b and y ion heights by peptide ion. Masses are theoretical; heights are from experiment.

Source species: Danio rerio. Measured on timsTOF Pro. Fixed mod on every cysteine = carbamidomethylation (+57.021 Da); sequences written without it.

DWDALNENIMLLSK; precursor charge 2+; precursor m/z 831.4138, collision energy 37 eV
302.1135	0.86 <b2>
347.2289	0.72 <y3>
417.1405	0.88 <b3>
460.3130	0.16 <y4>
488.1776	0.16 <b4>
591.3535	1.00 <y5>
601.2617	0.16 <b5>
704.4375	0.22 <y6>
715.3046	0.67 <b6>
818.4804	0.50 <y7>
844.3472	0.16 <b7>
947.5230	0.43 <y8>
1061.5659	0.19 <y9>
1071.4741	0.33 <b9>
1174.6500	0.78 <y10>

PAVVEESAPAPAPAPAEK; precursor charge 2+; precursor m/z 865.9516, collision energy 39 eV
268.1656	1.00 <b3>
276.1554	0.17 <y2>
347.1925	0.32 <y3>
367.2340	0.32 <b4>
444.2453	0.87 <y4>
496.2766	0.33 <b5>
515.2824	0.07 <y5>
612.3351	0.49 <y6>
625.3192	0.21 <b6>
683.3723	0.16 <y7>
712.3512	0.14 <b7>
780.4250	0.31 <y8>
783.3883	0.53 <b8>
851.4622	0.25 <y9>
880.4411	0.08 <b9>
948.5149	0.43 <y10>
951.4782	0.15 <b10>
1019.5520	0.10 <y11>
1106.5841	0.07 <y12>
1119.5681	0.40 <b12>
1235.6266	0.29 <y13>
1287.6580	0.15 <b14>
1364.6692	0.07 <y14>
1455.7478	0.14 <b16>
1463.7377	0.15 <y15>

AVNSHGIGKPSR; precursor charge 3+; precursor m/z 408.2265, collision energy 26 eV
262.1510	0.40 <y2>
357.7165	0.36 <y7++>
359.2037	0.70 <y3>
426.2459	0.95 <y8++>
469.7620	0.61 <y9++>
487.2987	0.08 <y4>
509.2467	0.07 <b5>
526.7834	0.29 <y10++>
544.3202	0.59 <y5>
566.2681	0.37 <b6>
576.3176	0.26 <y11++>
657.4042	0.81 <y6>
714.4257	1.00 <y7>
851.4846	0.06 <y8>
938.5167	0.28 <y9>

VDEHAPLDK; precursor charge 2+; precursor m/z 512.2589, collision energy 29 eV
215.1026	0.54 <b2>
262.1397	0.74 <y2>
344.1452	0.39 <b3>
375.2238	0.46 <y3>
472.2766	1.00 <y4>
481.2041	0.99 <b4>
543.3137	0.29 <y5>
552.2413	0.97 <b5>
649.2940	0.82 <b6>
680.3726	0.67 <y6>
762.3781	0.44 <b7>
809.4152	0.37 <y7>
877.4050	0.21 <b8>
924.4421	0.72 <y8>

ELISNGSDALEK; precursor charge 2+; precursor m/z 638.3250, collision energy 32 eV
243.1339	0.65 <b2>
276.1554	0.79 <y2>
356.2180	1.00 <b3>
389.2395	0.29 <y3>
443.2500	0.38 <b4>
460.2766	0.43 <y4>
557.2930	0.54 <b5>
575.3035	0.41 <y5>
614.3144	0.44 <b6>
662.3356	0.89 <y6>
719.3570	0.44 <y7>
816.3734	0.77 <b8>
833.4000	0.26 <y8>
920.4319	0.43 <y9>
1033.5160	0.12 <y10>

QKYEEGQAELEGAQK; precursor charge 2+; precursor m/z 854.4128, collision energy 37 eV
257.1608	0.36 <b2>
275.1714	0.22 <y2>
346.2085	0.20 <y3>
403.2299	0.53 <y4>
420.2242	0.88 <b3>
532.2726	0.53 <y5>
549.2667	0.11 <b4>
645.3566	0.46 <y6>
678.3093	0.73 <b5>
735.3308	0.18 <b6>
774.3992	0.11 <y7>
845.4363	1.00 <y8>
863.3894	0.19 <b7>
934.4265	0.23 <b8>
1030.5164	0.21 <y10>
1063.4691	0.11 <b9>
1159.5590	0.18 <y11>
1288.6016	0.30 <y12>
1451.6649	0.08 <y13>

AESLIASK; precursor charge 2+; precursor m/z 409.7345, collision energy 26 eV
234.1448	0.20 <y2>
288.1190	0.66 <b3>
305.1819	1.00 <y3>
401.2031	0.29 <b4>
418.2660	0.77 <y4>
514.2871	0.24 <b5>
531.3501	0.76 <y5>
618.3821	0.62 <y6>
672.3563	0.17 <b7>
747.4247	0.38 <y7>

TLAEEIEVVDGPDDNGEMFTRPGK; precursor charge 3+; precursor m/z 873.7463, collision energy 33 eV
215.1390	0.97 <b2>
301.1870	0.79 <y3>
415.2187	0.96 <b4>
457.2881	0.27 <y4>
544.2613	0.93 <b5>
558.3358	0.13 <y5>
568.7795	0.77 <y10++>
626.2930	0.50 <y11++>
657.3454	0.47 <b6>
705.4042	0.16 <y6>
760.8436	0.83 <y14++>
786.3880	0.56 <b7>
818.3570	0.59 <y15++>
836.4447	0.16 <y7>
867.8912	0.60 <y16++>
885.4564	0.96 <b8>
917.4254	0.40 <y17++>
981.9467	0.73 <y18++>
1022.5088	0.13 <y9>
1038.4888	1.00 <y19++>
1099.5518	0.57 <b10>
1103.0100	0.13 <y20++>
1136.5518	0.26 <y10>
1167.5314	0.36 <y21++>
1203.0499	0.69 <y22++>
1251.5786	0.44 <y11>